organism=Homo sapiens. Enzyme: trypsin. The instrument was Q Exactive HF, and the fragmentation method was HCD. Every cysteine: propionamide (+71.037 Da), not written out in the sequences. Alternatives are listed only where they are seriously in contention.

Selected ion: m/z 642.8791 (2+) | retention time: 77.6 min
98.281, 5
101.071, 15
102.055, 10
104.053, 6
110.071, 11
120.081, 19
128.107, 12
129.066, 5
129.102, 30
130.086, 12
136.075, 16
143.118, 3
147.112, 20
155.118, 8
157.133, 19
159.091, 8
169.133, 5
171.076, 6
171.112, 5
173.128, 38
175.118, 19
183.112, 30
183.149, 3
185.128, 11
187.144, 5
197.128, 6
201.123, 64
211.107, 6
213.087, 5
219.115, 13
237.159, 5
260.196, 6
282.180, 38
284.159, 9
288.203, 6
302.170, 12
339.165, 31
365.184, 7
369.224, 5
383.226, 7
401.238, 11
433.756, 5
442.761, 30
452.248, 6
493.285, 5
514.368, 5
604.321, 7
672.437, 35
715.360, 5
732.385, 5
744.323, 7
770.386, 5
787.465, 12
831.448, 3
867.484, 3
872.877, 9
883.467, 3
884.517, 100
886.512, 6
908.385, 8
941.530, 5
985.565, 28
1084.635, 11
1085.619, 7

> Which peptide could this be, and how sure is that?
1) VTVTPDGTLIIR | 99%

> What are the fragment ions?
884.517 is y8, 201.123 is b2, 173.128 is a2, 282.180 is b3-H2O, 672.437 is y6, 183.112 is b2-H2O, 442.761 is y8++, 985.565 is y9, 175.118 is y1, 302.170 is internal TVT, 787.465 is y7, 1084.635 is y10, 401.238 is b4, 284.159 is internal TVT-H2O, 383.226 is b4-H2O, 288.203 is y2, 493.285 is y9++, 213.087 is internal PD, 433.756 is y8-H2O++, 514.368 is y4, 867.484 is y8-NH3

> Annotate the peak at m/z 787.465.
The identity of the m/z 787.465 peak is y7: the last 7 residues (DGTLIIR), charge 1+.

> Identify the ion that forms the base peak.
At m/z 884.517 the ion is y8, which denotes the last 8 residues (PDGTLIIR), charge 1+.

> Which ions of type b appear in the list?
b2 and b4.